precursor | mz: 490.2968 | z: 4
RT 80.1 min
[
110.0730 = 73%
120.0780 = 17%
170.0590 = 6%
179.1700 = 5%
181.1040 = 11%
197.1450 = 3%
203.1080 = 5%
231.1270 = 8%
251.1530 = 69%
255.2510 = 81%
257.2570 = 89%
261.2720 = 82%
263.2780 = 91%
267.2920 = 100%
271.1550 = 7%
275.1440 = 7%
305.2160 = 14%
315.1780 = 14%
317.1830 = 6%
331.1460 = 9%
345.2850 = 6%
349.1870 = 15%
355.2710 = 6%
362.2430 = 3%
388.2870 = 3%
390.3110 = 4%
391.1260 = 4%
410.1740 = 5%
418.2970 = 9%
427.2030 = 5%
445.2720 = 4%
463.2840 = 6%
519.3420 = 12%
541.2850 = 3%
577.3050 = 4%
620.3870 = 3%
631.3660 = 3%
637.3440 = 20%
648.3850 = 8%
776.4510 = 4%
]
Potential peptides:
* [TMTpro]-LTEQLK[TMTpro]PLHDR - secure, 99%
Formula: C75[13C]14H150N20[15N]4O24 | Calculated monoisotopic mass: 1957.1606 Da | Precursor error: -1.3 ppm | Matched intensity: 19% | Cleavages seen: 6 of 10 | Measured neutral mass: 1957.158 Da
Peak identities: y3 427.2030, y5 637.3440, b1 418.2970, b2 519.3420, b3 648.3850, b4 776.4510, y3-NH3 410.1740, a3 620.3870, immonium H 110.0730, whole tag 305.2160

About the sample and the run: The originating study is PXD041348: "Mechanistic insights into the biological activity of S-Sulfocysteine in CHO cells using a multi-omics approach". Organism(s): Cricetulus griseus. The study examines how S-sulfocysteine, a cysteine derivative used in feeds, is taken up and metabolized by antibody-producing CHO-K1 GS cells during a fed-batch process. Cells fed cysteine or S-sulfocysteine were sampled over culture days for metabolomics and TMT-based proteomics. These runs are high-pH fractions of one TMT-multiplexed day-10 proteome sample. Sample details: run type: fraction series; strain: CHO-K1 GS; material: cells; extract: tryptic peptides, high pH reversed-phase fraction; fraction: fraction 3. The peptides result from digestion with trypsin. These spectra were measured on timsTOF Pro.